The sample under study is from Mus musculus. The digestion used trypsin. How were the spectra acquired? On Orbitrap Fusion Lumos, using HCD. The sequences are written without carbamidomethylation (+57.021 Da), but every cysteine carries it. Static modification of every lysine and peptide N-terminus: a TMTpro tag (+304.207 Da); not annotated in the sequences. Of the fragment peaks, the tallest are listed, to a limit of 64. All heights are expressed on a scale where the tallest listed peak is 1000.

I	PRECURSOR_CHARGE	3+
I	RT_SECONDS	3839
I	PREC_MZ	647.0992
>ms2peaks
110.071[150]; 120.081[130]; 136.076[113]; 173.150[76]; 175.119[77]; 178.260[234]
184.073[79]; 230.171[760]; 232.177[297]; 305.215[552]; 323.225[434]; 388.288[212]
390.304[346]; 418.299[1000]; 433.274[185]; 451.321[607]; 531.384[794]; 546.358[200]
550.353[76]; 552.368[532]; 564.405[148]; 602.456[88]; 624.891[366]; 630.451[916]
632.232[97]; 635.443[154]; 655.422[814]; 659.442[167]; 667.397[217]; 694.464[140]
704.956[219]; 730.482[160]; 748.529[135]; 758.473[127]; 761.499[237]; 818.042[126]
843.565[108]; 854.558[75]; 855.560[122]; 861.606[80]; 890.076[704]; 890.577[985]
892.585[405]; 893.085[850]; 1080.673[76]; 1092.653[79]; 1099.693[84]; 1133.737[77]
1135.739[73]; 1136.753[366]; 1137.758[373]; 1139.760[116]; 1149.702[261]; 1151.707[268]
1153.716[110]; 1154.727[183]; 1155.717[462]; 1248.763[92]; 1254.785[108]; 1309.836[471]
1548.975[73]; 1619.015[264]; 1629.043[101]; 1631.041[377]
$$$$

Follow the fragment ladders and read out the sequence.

In neutral form, the 3+ precursor at m/z 647.0992 has a mass of 1938.276 Da.

Series: y; read from: C-terminus; start: water plus a proton (19.018):
y1 451.321: +432.303 = K(+304.21)
y2 552.368: +101.047 = T
y3 667.397: +115.029 = D
y4 1099.693: +432.296 = K(+304.21)
y6 1309.836: +210.143 = a gap that fits L/I + P (order open)
MH+ - last y ion: 629.45 = a gap, not read here

Starting from a proton (1.007), the b series reads from the N-terminus:
b1 418.299: +417.292 = L/I with the terminal +304.21
b2 531.384: +113.085 = L/I
b3 630.451: +99.067 = V

So far the sequence reads LLV(210.143 Da)KDTK, with masses in place of the unread parts. L = Leu or Ile.

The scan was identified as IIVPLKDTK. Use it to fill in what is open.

PL weighs 210.137, for the gap of 210.143.
Total: 1938.270 Da calculated, 1938.276 Da from the precursor.

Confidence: very high, 99%
Peak identities: 418.299 b1+, 630.451 b3+, 655.422 y6++, 531.384 b2+, 451.321 y1+, 305.215 intact tag, 552.368 y2+, 1309.836 y6+, 390.304 a1+, 761.499 y8++, 704.956 y7++, 667.397 y3+, 694.464 b7++, 758.473 internal-PLKD, 602.456 a3+, 1099.693 y4+, 550.353 y4++